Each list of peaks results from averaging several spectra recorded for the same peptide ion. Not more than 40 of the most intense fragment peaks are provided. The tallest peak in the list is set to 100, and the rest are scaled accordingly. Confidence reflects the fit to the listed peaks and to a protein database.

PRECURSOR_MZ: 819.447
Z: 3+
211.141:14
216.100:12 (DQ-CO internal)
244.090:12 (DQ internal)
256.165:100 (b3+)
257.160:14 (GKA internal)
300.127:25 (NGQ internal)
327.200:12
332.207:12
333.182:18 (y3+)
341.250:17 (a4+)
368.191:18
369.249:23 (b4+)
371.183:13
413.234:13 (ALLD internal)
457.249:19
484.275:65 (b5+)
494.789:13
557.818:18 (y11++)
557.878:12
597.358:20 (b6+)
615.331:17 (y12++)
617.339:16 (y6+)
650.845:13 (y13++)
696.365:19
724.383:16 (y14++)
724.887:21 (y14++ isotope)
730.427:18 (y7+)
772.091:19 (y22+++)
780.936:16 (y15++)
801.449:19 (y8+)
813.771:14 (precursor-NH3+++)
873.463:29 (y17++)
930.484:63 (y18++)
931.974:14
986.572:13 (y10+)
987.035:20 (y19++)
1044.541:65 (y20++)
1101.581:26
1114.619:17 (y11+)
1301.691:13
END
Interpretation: AALLDINGQIFADQGKALNAVASR (prob. 0.99)
Formula: C107H178N32O34 | Share of listed intensity explained: 80% | Order not shown by the fragments: G8-Q9, G15-K16, N19-V21, A22-R24

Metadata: Species sampled: Zea mays. For these spectra the fragmentation method was CID.